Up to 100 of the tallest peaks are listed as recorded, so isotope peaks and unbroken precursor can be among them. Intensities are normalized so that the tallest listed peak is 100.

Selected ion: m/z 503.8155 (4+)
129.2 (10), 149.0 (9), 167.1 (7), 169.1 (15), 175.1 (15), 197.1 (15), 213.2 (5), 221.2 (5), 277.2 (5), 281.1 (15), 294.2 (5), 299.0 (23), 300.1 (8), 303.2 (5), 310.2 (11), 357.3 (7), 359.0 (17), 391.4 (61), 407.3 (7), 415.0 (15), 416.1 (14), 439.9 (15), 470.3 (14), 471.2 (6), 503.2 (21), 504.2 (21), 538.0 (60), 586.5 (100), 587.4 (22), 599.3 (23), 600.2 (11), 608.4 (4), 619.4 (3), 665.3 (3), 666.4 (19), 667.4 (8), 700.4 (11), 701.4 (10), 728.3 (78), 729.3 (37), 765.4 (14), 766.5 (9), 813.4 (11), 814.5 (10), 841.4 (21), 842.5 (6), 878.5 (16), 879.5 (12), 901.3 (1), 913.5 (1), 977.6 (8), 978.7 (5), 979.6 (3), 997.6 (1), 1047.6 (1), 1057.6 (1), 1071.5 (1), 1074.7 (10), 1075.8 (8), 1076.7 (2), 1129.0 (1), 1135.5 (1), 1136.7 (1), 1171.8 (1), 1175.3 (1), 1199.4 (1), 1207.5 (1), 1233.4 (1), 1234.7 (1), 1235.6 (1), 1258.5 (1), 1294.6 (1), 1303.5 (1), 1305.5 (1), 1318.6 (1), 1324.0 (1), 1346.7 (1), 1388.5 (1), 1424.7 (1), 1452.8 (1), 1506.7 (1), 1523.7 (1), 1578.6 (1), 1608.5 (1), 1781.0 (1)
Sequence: RVTLEELPPVLVLHLKR, 0.99
Modifications: none | Precursor error: +1.1 ppm | Backbone bonds with an ion: 14 of 16 | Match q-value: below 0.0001 | Observed mass: 2011.233 Da
Peak annotations: y1 = 175.1 | y4²⁺ = 277.2 | y2 = 303.2 | b3 = 357.3 | y9³⁺ = 359.0 | y10³⁺ = 391.4 | y7²⁺ = 439.9 | b4 = 470.3 | y9²⁺ = 538.0 | y10²⁺ = 586.5 | b5 = 599.3 | b5 isotope = 600.2 | y16³⁺ = 619.4 | y5 = 666.4 | y5 isotope = 667.4 | a6 = 700.4 | b6 = 728.3 | b6 isotope = 729.3 | y6 = 765.4 | y6 isotope = 766.5 | a7 = 813.4 | b7 = 841.4 | b7 isotope = 842.5 | y7 = 878.5 | y8 = 977.6 | y8 isotope = 978.7 | y9 = 1074.7 | y9 isotope = 1075.8 | y10 = 1171.8

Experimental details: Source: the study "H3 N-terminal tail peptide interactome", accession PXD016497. organism=Xenopus laevis. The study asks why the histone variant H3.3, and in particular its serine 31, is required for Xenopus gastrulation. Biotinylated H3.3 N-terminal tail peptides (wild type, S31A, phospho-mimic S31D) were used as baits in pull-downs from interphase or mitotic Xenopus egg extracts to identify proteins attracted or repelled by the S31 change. The sample: material: egg extract; extract: biotinylated H3.3 N-terminal tail peptide pull-down, streptavidin beads. Digestion: trypsin. Instrument: Orbitrap Fusion (fragmentation by HCD). Fragments were measured at unit resolution, so match them within 0.5 m/z.